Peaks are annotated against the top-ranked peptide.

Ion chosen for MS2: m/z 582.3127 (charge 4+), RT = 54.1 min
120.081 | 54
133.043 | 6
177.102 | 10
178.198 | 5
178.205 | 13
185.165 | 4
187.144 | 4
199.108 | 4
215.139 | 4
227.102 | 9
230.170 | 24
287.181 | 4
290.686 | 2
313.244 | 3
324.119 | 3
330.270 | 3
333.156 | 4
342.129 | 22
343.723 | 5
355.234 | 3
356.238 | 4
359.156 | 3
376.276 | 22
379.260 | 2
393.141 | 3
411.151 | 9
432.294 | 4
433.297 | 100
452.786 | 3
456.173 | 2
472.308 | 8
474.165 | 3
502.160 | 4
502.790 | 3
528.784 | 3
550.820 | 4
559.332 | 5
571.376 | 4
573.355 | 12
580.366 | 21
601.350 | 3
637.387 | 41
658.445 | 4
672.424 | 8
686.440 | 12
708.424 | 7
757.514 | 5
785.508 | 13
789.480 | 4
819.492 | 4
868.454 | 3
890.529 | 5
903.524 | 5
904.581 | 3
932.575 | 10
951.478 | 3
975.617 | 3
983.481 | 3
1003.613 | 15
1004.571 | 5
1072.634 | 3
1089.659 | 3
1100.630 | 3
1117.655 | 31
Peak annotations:
* 120.081 = imm F
* 133.043 = imm C(cam)
* 187.144 = a2
* 199.108 = int. PE-CO
* 215.139 = b2
* 227.102 = int. PE
* 230.170 = intact tag
* 290.686 = y3²⁺
* 324.119 = int. PED-H2O
* 333.156 = int. FAN
* 342.129 = int. PED
* 343.723 = b4²⁺
* 376.276 = y1
* 433.297 = y2
* 456.173 = int. NPED
* 472.308 = int. NK(tmt)
* 502.160 = int. PEDC(cam)
* 550.820 = b8-NH3²⁺
* 559.332 = b8²⁺
* 571.376 = int. NK(tmt)V
* 573.355 = int. TNK(tmt)
* 580.366 = y3
* 637.387 = y4
* 658.445 = a4
* 672.424 = int. TNK(tmt)V
* 686.440 = b4
* 708.424 = y5
* 757.514 = a5
* 785.508 = b5
* 868.454 = y6
* 904.581 = a6
* 932.575 = b6
* 975.617 = a7
* 983.481 = y7
* 1003.613 = b7
* 1089.659 = a8
* 1100.630 = b8-NH3
* 1117.655 = b8
Putative peptide: ITNK(tmt)VFANPEDC(cam)AGFGK(tmt)
Probability: 0.99
Molecular formula: C98[13C]8H166N24[15N]2O30S | Error: +1.0 ppm | Intensity explained: 81% | Bonds covered: 13 of 16 | Taxon: Mus musculus | Precursor neutral mass: 2325.222 Da

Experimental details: The origin of the sample is Mus musculus. Sample conditions: run type: fraction series; material: liver; genotype: Hlcs floxed; time: 24 h fasted; tmt mix: eGFP-injected control and iCre-injected Hlcs liver knockout; fraction: 7. The peptides result from digestion with trypsin. Acquisition: HCD on Orbitrap Fusion Lumos.